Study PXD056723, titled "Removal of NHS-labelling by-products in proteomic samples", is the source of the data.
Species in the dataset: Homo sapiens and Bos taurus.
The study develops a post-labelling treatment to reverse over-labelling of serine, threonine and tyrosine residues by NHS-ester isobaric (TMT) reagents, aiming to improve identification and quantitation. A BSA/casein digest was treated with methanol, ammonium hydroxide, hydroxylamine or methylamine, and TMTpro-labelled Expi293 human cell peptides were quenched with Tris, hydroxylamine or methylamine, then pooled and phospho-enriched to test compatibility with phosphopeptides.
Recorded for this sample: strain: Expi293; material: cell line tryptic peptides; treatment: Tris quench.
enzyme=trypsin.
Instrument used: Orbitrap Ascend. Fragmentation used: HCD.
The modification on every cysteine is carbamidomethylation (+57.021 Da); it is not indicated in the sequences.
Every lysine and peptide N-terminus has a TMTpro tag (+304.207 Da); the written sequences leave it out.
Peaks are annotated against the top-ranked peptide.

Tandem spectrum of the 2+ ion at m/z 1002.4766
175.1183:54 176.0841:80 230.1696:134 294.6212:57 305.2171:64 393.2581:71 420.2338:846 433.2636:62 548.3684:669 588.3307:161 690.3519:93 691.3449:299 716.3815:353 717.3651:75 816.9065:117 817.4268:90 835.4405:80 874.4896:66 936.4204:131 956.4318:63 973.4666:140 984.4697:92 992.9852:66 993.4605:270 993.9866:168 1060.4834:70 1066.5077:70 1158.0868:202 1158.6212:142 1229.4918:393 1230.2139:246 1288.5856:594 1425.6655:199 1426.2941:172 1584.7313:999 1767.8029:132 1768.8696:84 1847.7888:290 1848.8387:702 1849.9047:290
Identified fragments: 175.12 y1; 420.23 b1; 588.33 b3; 690.35 y7; 716.38 b4; 956.43 y10-17; 973.47 y10; 993.46 p-18^2; 993.99 p-17^2; 1060.48 y11; 1288.59 y13; 1584.73 y16
Call: DPAQPMSPGEATQSGAR (fairly confident)
Modifications: only the fixed ones
Calculated monoisotopic mass: 2002.9703 Da
Precursor mass error: -15.8 ppm
Explained intensity: 43%
Backbone bonds with an ion: 7 of 16
Source protein: Myb-binding protein 1A (MYBBP1A, Q9BQG0)
Position in protein: 5-21
Organism: Homo sapiens